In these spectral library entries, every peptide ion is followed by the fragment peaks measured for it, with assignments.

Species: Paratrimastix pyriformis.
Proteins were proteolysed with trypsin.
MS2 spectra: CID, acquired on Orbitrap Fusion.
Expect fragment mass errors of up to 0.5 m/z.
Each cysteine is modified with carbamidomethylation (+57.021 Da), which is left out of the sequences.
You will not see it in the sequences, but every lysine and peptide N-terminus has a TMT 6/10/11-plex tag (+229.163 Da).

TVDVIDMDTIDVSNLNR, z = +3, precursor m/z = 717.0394
289.20 11 y2
402.28 6
445.18 3
499.11 5
502.25 5 b7^2
516.21 29 y4 or y9^2
559.76 3 b8^2
585.32 3 y5-18
586.31 7 y5-17
601.27 20 b9-18^2
603.30 50 y5
604.37 3 y5 M+1
610.32 38 b9^2
630.42 6 y11-18^2
644.14 20
657.86 100 b10-18^2
666.85 26 b10^2
691.18 3
702.39 17 y6
705.40 32
724.30 5 b11^2
757.46 19 b5
764.85 4 b12-18^2
773.90 40 b12^2
799.44 3 y7-18
800.40 12 y7-17
808.29 3
817.55 92 b13^2 or y7
872.49 19 b6
873.50 4 b6 M+1
922.12 3 b15-18^2
930.35 6
931.04 56 b15^2
987.93 4 b16^2
1003.66 9 b7
1031.62 3 y9
1118.61 7 b8
1201.71 10
1219.73 5 b9
1447.87 4 b11
Match confidence: near certain, 99%

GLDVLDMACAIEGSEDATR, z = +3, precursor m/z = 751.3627
276.16 10 y2
462.20 18 y4
487.39 20 b7^2 or a3
509.08 10
523.00 31 b8^2
557.56 37
582.20 14
591.22 20 y5
592.78 66
593.45 33
602.53 9
603.16 15 b9^2
605.03 9 y11^2
632.25 13
638.72 78 b10^2
678.27 20 y6
695.16 100 b11^2
717.36 13 y7-18
718.19 13 y7-17
733.42 8
735.23 74 y7
736.27 35 y7 M+1
739.73 37
759.44 16 b12^2
788.30 14 b13^2
802.06 11
832.18 16
842.60 18 b6
846.29 14 y8-18
864.27 38 y8
865.40 15 y8 M+1
959.33 9
976.53 10
977.48 22 y9
989.48 26
1040.07 40
1044.57 14 b8
1045.55 11 b8 M+1
1275.78 11
1276.78 14
Match confidence: near certain, 99%

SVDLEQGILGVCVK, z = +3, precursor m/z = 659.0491
376.32 54 y1
377.22 17 y1 M+1
453.14 10
475.34 30 y2
476.34 8 y2 M+1
479.68 15 b7^2
480.33 12
491.32 16
536.25 48 b8^2
536.99 49
584.05 14 b9-18^2
588.34 23
593.09 100 b9^2
621.59 67 b10^2
631.38 64
632.47 12
635.30 58 y3
636.37 21 y3 M+1
641.58 14
648.31 24
671.19 75 b11^2
675.36 11
705.52 10
731.78 9
734.51 11 y4
735.62 9
745.50 10
751.08 25 b12^2
755.40 51 b5-18
767.59 8
791.44 49 y5
792.45 26 y5 M+1
800.72 39 b13^2
820.24 13
821.05 9
843.30 11
904.57 11 y6
958.55 13 b7
959.46 8 b7 M+1
1072.69 11
Match confidence: near certain, 99%

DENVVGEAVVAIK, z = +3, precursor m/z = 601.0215
330.26 2
375.21 1
376.28 45 y1
377.22 4 y1 M+1
471.31 3
473.27 5
486.76 6 b7^2
488.42 2
489.38 46 y2
490.31 6 y2 M+1
493.73 2
521.60 1
522.33 28 b8^2
542.34 2 y3-18
559.52 3
560.37 26 y3
561.40 3 y3 M+1
571.84 55 b9^2
584.37 3
588.35 1
589.59 2
592.02 3
621.41 58 b10^2
643.65 4
656.02 2
656.92 100 b11^2
658.33 2
659.51 20 y4
662.77 4
687.47 3 b4
693.13 2
712.48 2
713.48 63 b12^2
758.46 2
786.41 3 b5
908.56 3
965.05 2
972.51 2 b7
1043.63 3 b8
1142.67 2 b9
Match confidence: near certain, 99%

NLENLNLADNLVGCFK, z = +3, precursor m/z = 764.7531
376.33 14 y1
377.24 4 y1 M+1
520.99 9 b7^2
523.31 11 y2
524.26 5 y2 M+1
556.29 8 b8^2
631.47 6
632.39 6
670.90 6 b10^2
672.17 6
683.40 12
684.40 4
696.64 4
705.14 4
718.46 4 b11-18^2
719.28 5
727.21 41 b11^2
727.97 100
731.45 4 y11-18^2
732.27 4
740.42 53 y4
741.45 17 y4 M+1
753.24 3
777.33 24 b12^2
795.29 3
796.00 6
796.95 4
805.66 9 b13^2
813.34 4
814.24 4
830.55 3
831.60 9
839.48 22 y5
840.44 12 y5 M+1
886.01 6
913.93 10
959.46 6
1007.54 6
1040.92 7
1111.72 3 b8
Match confidence: near certain, 99%

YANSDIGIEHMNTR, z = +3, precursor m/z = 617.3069
230.34 6
301.26 5
329.83 19 y5^2
385.24 9
390.40 15 y3
394.24 6 y6^2
400.32 4
450.78 8 y7^2
464.35 4 b2
475.73 11 b7^2
479.26 28 y8^2
501.32 8
521.29 30 y4
526.95 6 y9-18^2
535.88 84 y9^2
578.29 6 b3
595.41 10
596.81 5 b9^2
605.51 4
608.42 7
611.34 10 p-18^3
658.28 47 y5
665.44 21 b4 or b10^2
730.94 6 b11^2
733.43 7
745.45 5
780.47 100 b5
787.51 58 y6
834.40 5
846.92 8
893.66 19 b6
900.55 7 y7
933.54 7 b7-17
950.57 44 b7
957.52 28 y8
1059.70 4
1063.80 9 b8
1075.61 7
1076.63 7
1192.71 11 b9
Match confidence: near certain, 99%